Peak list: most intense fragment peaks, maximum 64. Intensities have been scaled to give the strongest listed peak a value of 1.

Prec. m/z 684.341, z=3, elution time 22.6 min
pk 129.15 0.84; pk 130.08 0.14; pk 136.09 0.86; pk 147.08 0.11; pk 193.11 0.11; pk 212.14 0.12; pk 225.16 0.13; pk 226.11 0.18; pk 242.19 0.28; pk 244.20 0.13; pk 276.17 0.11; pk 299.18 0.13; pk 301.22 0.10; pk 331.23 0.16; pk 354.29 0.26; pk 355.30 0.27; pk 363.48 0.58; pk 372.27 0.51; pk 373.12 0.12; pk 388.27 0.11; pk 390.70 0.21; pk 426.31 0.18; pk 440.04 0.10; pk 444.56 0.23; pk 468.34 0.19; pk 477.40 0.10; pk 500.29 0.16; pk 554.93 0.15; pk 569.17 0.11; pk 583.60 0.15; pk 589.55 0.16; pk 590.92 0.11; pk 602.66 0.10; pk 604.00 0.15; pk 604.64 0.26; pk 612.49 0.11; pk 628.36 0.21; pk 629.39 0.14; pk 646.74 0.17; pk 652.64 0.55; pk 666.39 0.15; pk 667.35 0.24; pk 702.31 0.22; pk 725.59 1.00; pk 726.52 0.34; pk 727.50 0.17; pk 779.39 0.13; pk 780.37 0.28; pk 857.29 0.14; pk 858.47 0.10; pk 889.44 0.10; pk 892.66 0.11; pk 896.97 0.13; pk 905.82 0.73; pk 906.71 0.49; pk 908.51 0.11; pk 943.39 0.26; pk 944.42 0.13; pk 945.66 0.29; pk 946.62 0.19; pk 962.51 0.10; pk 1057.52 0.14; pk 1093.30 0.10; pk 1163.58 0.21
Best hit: KLPSEEGSDYGYPQKPQK
ID confidence: almost certain
Lower-ranked matches: none
Modifications: none
Elemental formula: C91H139N23O31
Theoretical neutral mass: 2050.0007 Da
Share of listed intensity explained: 58%
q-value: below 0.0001
Protein's organism: Toxoplasma gondii
Stretches of unproven order: K1-L2, E5-S8, P16-Q17
Ion assignments: {"147.08": "y1", "372.27": "y3", "500.29": "y4", "628.36": "y5", "725.59": "y6", "363.48": "y6++", "945.66": "y8", "554.93": "y9++", "612.49": "y10++", "857.29": "y15++", "905.82": "y16++", "242.19": "b2", "426.31": "b4", "943.39": "b9", "1163.58": "b11", "129.15": "y1-H2O", "354.29": "y3-H2O", "355.30": "y3-NH3", "225.16": "b2-NH3", "666.39": "b6-H2O", "667.35": "b6-NH3", "136.09": "imm Y", "373.12": "y3 isotope", "726.52": "y6 isotope", "944.42": "b9 isotope", "946.62": "y8 isotope"}

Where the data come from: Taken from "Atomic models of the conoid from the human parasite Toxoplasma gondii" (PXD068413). organism=Toxoplasma gondii. Digest: trypsin. Data were collected on Orbitrap Eclipse. The fragment scans are low resolution (about ±0.5 m/z).